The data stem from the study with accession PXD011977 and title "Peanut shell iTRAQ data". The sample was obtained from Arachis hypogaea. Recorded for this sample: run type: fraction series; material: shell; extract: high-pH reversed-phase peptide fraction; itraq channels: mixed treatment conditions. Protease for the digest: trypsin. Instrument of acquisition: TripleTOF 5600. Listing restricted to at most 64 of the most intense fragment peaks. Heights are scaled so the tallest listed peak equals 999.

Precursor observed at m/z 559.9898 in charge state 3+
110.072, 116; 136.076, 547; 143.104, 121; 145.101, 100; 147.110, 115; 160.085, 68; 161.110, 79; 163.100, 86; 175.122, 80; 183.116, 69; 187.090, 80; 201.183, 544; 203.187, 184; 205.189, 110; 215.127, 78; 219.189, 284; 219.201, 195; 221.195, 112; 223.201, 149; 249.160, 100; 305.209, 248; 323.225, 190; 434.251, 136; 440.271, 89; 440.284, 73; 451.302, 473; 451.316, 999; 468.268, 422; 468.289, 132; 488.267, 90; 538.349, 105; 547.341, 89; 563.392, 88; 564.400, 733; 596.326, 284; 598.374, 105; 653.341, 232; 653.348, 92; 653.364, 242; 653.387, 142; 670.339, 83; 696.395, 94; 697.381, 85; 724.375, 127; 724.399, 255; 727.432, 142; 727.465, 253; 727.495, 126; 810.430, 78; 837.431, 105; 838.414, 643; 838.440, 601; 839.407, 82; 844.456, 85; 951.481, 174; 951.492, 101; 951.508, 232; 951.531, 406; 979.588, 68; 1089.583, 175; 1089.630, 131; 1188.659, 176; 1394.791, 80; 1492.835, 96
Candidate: (itraq8)-YQGANLYIK(itraq8)
Conf.: 0.55
Other candidates: (itraq8)-YQGANLYLK(itraq8) (confidence 0.40)
These differ only by I and L, which have the same mass.
Observed mass: 1676.948 Da
Fragment assignments (first sequence): [(136.076, "immonium Y"), (305.209, "whole tag"), (440.284, "a1"), (451.316, "y1"), (468.268, "b1"), (564.400, "y2"), (596.326, "b2"), (653.348, "b3"), (696.395, "a4"), (724.399, "b4"), (727.465, "y3"), (838.440, "b5"), (951.531, "b6")]